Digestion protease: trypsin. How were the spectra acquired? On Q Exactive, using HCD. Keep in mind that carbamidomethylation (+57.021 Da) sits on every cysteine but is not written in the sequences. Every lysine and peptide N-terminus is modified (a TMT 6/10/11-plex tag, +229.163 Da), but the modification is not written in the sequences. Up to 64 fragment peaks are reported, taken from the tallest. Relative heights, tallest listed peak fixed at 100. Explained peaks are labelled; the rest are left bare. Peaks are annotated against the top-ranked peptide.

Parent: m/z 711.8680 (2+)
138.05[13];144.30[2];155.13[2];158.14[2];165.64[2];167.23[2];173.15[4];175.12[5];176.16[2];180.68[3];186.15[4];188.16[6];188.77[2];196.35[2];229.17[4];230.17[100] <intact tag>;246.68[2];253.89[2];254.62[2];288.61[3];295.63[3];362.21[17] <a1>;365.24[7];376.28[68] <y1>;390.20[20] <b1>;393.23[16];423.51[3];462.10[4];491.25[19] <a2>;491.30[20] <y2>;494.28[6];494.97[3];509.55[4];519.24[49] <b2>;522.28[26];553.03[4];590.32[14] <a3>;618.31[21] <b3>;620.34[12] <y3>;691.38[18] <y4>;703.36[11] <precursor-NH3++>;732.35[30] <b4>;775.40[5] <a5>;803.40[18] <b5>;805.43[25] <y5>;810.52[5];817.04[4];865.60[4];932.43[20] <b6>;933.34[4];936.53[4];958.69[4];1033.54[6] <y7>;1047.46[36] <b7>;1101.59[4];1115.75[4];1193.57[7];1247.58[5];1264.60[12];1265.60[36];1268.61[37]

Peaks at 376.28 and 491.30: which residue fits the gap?
For a gap of 115.02, the match is aspartate (D), with residue mass 115.03.

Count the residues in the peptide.
The peptide has 8 residues.

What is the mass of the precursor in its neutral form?
1421.721 Da = 2 × (m/z − 1.00728).

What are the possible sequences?
CEVNAEDK - almost certain

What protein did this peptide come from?
A-kinase anchor protein 9 (AKAP9, Q99996), residues 1220 to 1227.

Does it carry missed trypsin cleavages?
No.

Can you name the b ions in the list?
b1, b2, b3, b4, b5, b6 and b7.